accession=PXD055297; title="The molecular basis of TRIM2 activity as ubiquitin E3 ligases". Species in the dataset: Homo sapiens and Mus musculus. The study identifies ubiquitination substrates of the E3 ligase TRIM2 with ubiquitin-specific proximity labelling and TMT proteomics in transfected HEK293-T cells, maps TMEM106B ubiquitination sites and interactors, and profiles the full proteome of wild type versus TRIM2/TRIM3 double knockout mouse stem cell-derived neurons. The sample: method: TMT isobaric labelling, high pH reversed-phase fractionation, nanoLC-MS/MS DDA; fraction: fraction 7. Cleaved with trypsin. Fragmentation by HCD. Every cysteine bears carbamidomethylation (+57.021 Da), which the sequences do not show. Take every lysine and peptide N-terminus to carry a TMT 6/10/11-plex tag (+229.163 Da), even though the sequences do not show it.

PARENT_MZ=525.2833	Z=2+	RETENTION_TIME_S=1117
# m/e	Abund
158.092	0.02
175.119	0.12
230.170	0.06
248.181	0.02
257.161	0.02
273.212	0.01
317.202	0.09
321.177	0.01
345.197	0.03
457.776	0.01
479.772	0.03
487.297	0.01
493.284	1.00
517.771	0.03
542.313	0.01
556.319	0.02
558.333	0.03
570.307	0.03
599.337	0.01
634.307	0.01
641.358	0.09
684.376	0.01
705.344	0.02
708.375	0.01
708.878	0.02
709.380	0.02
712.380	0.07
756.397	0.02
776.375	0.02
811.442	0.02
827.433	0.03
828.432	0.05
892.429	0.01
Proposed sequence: DM(+15.99)AAAAVR
Confidence: secure
Elemental formula: C40[13C]4H77N12[15N]O14S; Monoisotopic mass: 1048.5538 Da; Error: -1.7 ppm; Bonds covered: 7 of 7; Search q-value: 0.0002; Stretches of unproven order: none
What each peak is: {"158.092": "y(1)-NH3+", "175.119": "y(1)+", "230.170": "cleaved tag", "257.161": "y(2)-NH3+", "317.202": "a(1)+", "345.197": "b(1)+", "487.297": "y(5)+", "493.284": "precursor-CH4SO++", "558.333": "y(6)+", "570.307": "b(4)-CH4SO+", "634.307": "b(4)+", "705.344": "b(5)+", "712.380": "b(6)-CH4SO+", "776.375": "b(6)+"}